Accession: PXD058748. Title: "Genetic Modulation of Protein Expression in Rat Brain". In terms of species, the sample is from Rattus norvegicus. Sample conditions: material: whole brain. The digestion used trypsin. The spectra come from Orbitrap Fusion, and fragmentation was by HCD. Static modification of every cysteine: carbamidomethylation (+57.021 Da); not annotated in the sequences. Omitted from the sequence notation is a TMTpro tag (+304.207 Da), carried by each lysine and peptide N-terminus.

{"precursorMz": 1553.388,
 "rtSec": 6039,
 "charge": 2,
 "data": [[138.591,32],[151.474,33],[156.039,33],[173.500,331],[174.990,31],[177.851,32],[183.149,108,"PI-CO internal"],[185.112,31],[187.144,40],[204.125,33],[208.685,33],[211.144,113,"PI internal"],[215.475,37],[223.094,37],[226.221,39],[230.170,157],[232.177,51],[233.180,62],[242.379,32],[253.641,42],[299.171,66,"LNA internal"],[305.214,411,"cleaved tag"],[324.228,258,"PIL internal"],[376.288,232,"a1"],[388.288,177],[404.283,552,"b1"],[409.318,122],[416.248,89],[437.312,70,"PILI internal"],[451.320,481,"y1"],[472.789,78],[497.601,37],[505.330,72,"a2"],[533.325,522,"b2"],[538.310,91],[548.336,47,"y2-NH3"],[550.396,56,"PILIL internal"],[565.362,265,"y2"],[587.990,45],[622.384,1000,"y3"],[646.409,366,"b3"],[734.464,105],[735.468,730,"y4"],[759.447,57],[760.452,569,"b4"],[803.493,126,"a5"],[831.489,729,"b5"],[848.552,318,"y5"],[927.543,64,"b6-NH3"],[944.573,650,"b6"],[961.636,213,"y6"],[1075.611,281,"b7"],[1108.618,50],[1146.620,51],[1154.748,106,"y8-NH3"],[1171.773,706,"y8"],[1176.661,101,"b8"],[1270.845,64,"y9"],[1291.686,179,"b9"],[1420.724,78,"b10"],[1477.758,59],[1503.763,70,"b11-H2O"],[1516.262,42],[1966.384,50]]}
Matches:
1) VELNALMTDETISNVPILILGNK (prob. 99%)
Modifications: only the fixed ones; Calculated monoisotopic mass: 3104.7652 Da; Matched intensity: 82%; Bond coverage: 18 of 22; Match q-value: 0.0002; Protein: small monomeric GTPase (Sar1a, A0A8I5ZTV6)